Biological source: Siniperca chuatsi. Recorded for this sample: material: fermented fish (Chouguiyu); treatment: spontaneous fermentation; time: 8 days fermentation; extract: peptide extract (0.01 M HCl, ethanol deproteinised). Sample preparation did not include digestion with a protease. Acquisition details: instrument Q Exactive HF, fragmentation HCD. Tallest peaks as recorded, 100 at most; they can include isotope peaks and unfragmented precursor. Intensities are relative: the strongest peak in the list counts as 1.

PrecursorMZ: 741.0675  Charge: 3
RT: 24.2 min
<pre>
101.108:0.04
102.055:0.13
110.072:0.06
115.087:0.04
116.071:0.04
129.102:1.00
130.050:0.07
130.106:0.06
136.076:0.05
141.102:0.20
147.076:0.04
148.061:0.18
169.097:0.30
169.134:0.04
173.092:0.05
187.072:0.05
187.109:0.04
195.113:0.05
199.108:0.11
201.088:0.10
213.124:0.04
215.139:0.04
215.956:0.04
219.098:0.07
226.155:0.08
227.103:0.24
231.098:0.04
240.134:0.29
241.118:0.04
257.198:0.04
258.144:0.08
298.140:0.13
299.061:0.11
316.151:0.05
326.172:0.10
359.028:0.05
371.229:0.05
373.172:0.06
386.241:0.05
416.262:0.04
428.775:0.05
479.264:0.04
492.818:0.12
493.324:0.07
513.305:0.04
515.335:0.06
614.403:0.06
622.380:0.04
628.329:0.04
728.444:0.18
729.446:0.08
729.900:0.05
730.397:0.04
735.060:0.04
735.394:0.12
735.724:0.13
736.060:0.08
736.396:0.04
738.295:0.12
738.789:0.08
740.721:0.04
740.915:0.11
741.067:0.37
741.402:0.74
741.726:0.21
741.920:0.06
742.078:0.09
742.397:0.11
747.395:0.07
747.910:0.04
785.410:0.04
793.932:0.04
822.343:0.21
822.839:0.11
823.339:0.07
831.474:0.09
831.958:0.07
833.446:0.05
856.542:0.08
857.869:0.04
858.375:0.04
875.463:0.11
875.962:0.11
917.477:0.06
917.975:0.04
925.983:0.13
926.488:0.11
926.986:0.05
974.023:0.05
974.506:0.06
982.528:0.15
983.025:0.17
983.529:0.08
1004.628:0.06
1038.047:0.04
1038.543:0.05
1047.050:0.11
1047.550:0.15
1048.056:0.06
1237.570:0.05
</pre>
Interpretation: KELTYQTEEDKKNVVRLQ
Certainty: 99%
Not ruled out: none
Matched intensity: 47%
Precursor neutral mass: 2220.181 Da
Peak identities:
147.08 y1
416.26 y3
515.34 y4
614.40 y5
728.44 y6
856.54 y7
428.78 y7^2+
492.82 y8^2+
729.90 y12^2+
793.93 y13^2+
875.46 y14^2+
925.98 y15^2+
982.53 y16^2+
1047.05 y17^2+
258.14 b2
371.23 b3
1237.57 b10
1038.05 b17^2+
130.05 y1-17
785.41 y13-17^2+
917.48 y15-17^2+
974.02 y16-17^2+
240.13 b2-18
241.12 b2-17
101.11 a1
735.06 p-18^3+
735.39 p-17^3+
741.07 p^3+
373.17 int(EDK)
102.06 imm(E)
136.08 imm(Y)
493.32 y8^2+ isotope
729.45 y6 isotope
730.40 y12^2+ isotope
735.72 p-17^3+ isotope
736.06 p-17^3+ 2nd isotope
736.40 p-17^3+ 3rd isotope
741.40 p^3+ isotope
875.96 y14^2+ isotope
917.98 y15-17^2+ isotope
926.49 y15^2+ isotope
926.99 y15^2+ 2nd isotope
983.03 y16^2+ isotope
983.53 y16^2+ 2nd isotope
1038.54 b17^2+ isotope
1047.55 y17^2+ isotope
1048.06 y17^2+ 2nd isotope